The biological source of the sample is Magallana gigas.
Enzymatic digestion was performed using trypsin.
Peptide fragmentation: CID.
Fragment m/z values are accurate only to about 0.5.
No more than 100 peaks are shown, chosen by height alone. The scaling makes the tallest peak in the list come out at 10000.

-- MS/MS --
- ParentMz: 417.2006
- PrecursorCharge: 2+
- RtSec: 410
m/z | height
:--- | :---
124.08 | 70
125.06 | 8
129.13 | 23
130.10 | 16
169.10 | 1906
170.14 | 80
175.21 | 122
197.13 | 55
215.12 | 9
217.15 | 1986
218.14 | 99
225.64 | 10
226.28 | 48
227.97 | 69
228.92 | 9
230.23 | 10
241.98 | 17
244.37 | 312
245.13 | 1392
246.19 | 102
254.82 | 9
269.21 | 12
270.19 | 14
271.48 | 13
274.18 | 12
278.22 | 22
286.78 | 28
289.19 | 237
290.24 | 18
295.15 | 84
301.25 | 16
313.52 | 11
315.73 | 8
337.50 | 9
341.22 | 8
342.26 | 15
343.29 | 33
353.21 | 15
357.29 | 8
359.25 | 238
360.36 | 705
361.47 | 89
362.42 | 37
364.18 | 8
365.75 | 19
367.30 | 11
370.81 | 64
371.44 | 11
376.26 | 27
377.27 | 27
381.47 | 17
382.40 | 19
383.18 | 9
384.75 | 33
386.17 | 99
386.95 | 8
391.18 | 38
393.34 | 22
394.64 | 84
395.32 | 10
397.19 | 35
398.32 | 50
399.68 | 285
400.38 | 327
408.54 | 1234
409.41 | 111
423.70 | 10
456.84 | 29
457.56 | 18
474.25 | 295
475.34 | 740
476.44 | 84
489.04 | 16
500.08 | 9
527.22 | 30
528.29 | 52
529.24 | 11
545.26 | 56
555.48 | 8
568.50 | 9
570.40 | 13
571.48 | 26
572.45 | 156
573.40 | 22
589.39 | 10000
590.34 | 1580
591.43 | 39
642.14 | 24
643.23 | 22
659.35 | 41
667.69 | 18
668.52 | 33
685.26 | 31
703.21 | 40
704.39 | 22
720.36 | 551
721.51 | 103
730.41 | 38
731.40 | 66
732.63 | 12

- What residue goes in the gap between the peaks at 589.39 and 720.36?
  The observed gap, 130.97, agrees with the residue mass of methionine (M), 131.04.

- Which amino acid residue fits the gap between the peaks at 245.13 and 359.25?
  The two peaks differ by 114.12; this matches asparagine (N), residue mass 114.04.

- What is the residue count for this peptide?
  Residues: 7.

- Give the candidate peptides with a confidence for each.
  LMNDANR (99%)

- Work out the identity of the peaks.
  217.15 a2, 245.13 b2, 289.19 y2, 359.25 b3, 360.36 y3, 361.47 y3 13C, 408.54 p-H2O 2+, 474.25 b4, 475.34 y4, 476.44 y4 13C, 589.39 y5, 590.34 y5 13C, 720.36 y6, 721.51 y6 13C

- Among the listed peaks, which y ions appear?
  y2, y3, y4, y5 and y6.

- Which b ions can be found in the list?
  b2, b3 and b4.